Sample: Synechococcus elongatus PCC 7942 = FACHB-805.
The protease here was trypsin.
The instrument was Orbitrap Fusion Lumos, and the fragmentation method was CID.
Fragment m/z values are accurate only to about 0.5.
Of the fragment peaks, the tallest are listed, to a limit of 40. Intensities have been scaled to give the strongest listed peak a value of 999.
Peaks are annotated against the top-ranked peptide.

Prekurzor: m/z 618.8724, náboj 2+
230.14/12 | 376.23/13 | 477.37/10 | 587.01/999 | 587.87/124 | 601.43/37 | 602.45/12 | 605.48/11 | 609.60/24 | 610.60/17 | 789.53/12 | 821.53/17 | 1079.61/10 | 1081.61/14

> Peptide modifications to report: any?
Yes (a TMT 6/10/11-plex tag on the N-terminus, oxidation on M1 and a TMT 6/10/11-plex tag on K7).

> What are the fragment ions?
376.23 (y1), 477.37 (y2), 605.48 (y3), 609.60 (p-H2O 2+)

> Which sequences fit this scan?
{"[+229.1629]-M[+15.9949]AAIQTK[+229.1629]": "99%"}

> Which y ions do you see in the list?
y1, y2 and y3.